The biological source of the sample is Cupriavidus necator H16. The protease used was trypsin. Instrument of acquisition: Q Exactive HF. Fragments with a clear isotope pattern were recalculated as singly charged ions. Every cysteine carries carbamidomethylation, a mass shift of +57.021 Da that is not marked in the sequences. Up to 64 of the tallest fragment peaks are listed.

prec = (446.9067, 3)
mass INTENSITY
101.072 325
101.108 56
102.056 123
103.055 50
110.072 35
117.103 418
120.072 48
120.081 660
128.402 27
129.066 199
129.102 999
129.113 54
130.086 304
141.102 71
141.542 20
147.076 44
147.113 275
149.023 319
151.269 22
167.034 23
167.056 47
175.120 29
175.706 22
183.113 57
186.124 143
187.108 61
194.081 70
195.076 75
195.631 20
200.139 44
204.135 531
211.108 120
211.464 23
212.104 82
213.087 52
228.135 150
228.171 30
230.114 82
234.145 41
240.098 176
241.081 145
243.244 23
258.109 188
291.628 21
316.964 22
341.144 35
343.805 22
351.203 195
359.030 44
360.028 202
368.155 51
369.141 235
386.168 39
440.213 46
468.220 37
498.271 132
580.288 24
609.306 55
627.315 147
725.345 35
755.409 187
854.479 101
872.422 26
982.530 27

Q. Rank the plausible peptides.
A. VQEQVKEFFGK - near certain, 99%

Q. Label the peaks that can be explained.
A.
101.072 → Q immonium
101.108 → K immonium
102.056 → E immonium
120.081 → F immonium
129.102 → y1-H2O
130.086 → y1-NH3
147.113 → y1
186.124 → y2-H2O
187.108 → y2-NH3
200.139 → a2
204.135 → y2
211.108 → b2-NH3
228.135 → b2
351.203 → y3
368.155 → QEQ-H2O internal
386.168 → QEQ internal
498.271 → y4
609.306 → y5-H2O
627.315 → y5
755.409 → y6
854.479 → y7
982.530 → y8

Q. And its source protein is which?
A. Chaperone protein DnaK (dnaK, Q0K757), residues 350 to 360.

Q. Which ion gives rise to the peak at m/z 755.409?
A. m/z: 755.409 | Ion: y6 | Description: the last 6 residues (KEFFGK), charge 1+

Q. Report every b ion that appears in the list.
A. b2.